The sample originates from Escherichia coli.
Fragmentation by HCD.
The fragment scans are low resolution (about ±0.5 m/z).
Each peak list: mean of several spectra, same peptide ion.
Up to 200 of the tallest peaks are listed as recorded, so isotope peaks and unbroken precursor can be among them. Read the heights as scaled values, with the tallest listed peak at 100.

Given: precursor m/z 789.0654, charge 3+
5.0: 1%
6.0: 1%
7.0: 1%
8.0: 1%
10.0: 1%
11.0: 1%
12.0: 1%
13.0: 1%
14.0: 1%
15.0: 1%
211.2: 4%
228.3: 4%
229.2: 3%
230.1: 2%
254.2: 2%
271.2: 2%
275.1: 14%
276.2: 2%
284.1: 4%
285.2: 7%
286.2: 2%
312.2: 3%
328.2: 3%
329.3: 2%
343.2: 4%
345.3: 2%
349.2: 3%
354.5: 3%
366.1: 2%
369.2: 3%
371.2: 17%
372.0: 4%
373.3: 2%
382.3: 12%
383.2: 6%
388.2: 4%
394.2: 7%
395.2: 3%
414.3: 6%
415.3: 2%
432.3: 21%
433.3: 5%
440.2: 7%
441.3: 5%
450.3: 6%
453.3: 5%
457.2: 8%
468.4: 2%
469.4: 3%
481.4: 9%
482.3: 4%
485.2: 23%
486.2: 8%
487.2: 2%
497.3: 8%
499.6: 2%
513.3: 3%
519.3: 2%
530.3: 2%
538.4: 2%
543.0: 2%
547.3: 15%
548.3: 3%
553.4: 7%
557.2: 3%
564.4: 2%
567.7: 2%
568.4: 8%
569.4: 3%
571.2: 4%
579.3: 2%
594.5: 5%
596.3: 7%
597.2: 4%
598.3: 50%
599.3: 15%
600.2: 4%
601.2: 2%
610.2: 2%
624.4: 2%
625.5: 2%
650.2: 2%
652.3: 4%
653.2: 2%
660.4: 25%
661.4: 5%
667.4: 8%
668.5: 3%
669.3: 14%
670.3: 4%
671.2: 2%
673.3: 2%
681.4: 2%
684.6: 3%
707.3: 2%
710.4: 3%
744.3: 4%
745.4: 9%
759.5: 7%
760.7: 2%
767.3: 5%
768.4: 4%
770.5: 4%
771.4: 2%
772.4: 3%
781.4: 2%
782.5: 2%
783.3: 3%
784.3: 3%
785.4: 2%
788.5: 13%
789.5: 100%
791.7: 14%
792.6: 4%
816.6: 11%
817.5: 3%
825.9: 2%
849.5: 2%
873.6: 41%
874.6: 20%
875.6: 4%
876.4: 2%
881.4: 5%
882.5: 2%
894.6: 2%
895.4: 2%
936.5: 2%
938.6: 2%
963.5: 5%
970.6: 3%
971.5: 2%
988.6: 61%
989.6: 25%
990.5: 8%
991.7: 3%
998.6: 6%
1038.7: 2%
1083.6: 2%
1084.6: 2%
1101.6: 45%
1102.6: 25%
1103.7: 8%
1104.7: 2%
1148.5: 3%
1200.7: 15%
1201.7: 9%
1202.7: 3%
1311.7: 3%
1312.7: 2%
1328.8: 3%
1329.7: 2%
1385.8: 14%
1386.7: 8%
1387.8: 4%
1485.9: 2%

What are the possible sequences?
Q[Gln->pyro-Glu]VC[Carbamidomethyl]NLADPVGQVIDGGVLDSGLR
How sure: firm
Close rivals: -

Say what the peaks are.
988.6,y10
598.3,b5
1101.6,y11
873.6,y9
660.4,y6
989.6,y10 isotope
1102.6,y11 isotope
485.2,b4
432.3,y4
874.6,y9 isotope
371.2,b3
599.3,b5 isotope
547.3,y5
1200.7,y12
791.7,y16^2+
1385.8,y14
669.3,b6
816.6,y8
1201.7,y12 isotope
457.2,a4
486.2,b4 isotope
1386.7,y14 isotope
759.5,y7
414.3,y4-H2O
661.4,y6 isotope
433.3,y4 isotope
881.4,b8
963.5,b9-NH3
767.3,b7-NH3
670.3,b6 isotope
343.2,a3
211.2,b2
652.3,b6-NH3
372.0,b3 isotope
1328.8,y13
817.5,y8 isotope
328.2,y3-NH3
548.3,y5 isotope
882.5,b8 isotope
1329.7,y13 isotope
345.3,y3
271.2,y2-NH3
530.3,y5-NH3
760.7,y7 isotope

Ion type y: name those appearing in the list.
y3, y4, y5, y6, y7, y8, y9, y10, y11, y12, y13, y14 and y16.

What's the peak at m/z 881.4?
The peak at m/z 881.4 is the ion b8, which here means the first 8 residues (QVCNLADP), charge 1+.

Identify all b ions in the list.
b2, b3, b4, b5, b6 and b8.